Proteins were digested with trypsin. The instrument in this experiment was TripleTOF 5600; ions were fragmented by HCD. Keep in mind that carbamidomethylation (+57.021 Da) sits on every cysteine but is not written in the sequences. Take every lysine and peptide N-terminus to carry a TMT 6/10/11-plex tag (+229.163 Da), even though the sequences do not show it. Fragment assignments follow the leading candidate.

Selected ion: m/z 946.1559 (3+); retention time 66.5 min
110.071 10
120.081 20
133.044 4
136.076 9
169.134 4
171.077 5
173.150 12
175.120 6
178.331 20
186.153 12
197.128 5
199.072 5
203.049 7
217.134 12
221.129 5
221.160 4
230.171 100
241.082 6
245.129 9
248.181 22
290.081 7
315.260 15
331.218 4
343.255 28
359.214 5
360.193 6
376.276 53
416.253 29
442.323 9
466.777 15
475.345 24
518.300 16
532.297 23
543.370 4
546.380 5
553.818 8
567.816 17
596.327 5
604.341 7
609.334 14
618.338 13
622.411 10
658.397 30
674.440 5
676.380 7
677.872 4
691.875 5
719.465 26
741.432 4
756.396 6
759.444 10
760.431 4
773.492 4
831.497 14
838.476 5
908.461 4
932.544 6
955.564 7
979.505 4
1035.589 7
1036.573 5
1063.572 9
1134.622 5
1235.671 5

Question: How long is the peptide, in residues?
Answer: Length: 18 residues.

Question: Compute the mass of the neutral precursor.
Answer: 2835.446 Da, calculated as (m/z − 1.00728) × 3.

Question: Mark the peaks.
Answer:
m/z 120.081: imm. F
m/z 133.044: imm. C(cam)
m/z 230.171: cleaved tag
m/z 331.218: a1
m/z 359.214: b1
m/z 376.276: y1
m/z 416.253: b3++
m/z 466.777: b4++
m/z 475.345: y2
m/z 532.297: b5++
m/z 567.816: b6++
m/z 609.334: b7-H2O++
m/z 618.338: b7++
m/z 622.411: y3
m/z 691.875: b8++
m/z 719.465: y4
m/z 756.396: b9++
m/z 831.497: b3
m/z 932.544: b4
m/z 1134.622: b6
m/z 1235.671: b7

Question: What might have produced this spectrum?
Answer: EKDTMATFECETSEPFVK
How sure: firm

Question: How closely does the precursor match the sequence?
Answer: Calc. m/z 946.1499, error +6.3 ppm.

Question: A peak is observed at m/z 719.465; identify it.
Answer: The peak at m/z 719.465 is y4: the last 4 residues (PFVK), charge 1+.

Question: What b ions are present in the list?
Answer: b1, b3, b4, b5, b6, b7, b8 and b9.